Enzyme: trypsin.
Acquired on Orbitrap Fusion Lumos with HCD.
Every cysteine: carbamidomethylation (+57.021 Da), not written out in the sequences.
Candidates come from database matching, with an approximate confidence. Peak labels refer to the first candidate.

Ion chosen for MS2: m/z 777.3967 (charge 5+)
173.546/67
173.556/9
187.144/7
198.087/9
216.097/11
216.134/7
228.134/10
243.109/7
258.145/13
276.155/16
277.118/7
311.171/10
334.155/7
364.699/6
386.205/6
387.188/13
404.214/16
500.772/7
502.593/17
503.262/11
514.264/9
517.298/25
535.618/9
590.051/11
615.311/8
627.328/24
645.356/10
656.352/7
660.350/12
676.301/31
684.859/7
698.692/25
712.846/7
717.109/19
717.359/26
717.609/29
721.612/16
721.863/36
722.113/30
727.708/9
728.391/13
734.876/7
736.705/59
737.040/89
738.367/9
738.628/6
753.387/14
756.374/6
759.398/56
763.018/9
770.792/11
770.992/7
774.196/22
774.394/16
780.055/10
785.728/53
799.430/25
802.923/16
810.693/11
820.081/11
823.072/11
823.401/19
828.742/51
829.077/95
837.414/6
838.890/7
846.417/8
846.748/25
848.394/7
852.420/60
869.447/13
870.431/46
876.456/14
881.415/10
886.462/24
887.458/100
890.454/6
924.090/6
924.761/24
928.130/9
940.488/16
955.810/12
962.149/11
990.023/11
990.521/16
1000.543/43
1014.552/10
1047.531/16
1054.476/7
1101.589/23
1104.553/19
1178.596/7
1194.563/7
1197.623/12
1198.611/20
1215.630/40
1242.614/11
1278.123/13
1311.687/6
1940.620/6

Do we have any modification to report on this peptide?
No, none to report.

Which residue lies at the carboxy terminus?
Lysine, i.e. K.

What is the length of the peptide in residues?
34 residues.

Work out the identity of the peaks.
NT-H2O internal 198.087, NT internal 216.097, SK internal 216.134, QV internal 228.134, QN internal 243.109, y(2)-H2O 258.145, y(2) 276.155, FE internal 277.118, b(6)++ 364.699, y(3)-H2O 386.205, y(3)-NH3 387.188, y(3) 404.214, y(8)++ 500.772, b(14)+++ 502.593, b(4) 514.264, y(4) 517.298, b(15)+++ 535.618, b(5) 615.311, b(17)+++ 627.328, y(5) 645.356, y(11)-NH3++ 656.352, b(18)+++ 660.350, b(13)++ 684.859, b(19)+++ 698.692, b(6) 728.391, b(20)+++ 736.705, b(20)+++ 13C 737.040, b(14)++ 753.387, y(6) 759.398, b(21)+++ 785.728, b(7) 799.430, b(15)++ 802.923, b(22)+++ 828.742, b(22)+++ 13C 829.077, b(23)+++ 852.420, y(7)-NH3 870.431, b(16)++ 876.456, b(8) 886.462, y(7) 887.458, b(25)+++ 928.130, b(17)++ 940.488, b(18)++ 990.023, b(18)++ 13C 990.521, y(8) 1000.543, b(9) 1014.552, b(19)++ 1047.531, y(9) 1101.589, b(20)++ 1104.553, y(10)-H2O 1197.623, y(10)-NH3 1198.611, y(10) 1215.630, b(22)++ 1242.614, b(23)++ 1278.123, y(11)-NH3 1311.687

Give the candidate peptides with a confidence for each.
{"RELDTIASKPAGEHVFQVDNFEALNTIQNQLQEK": 0.99}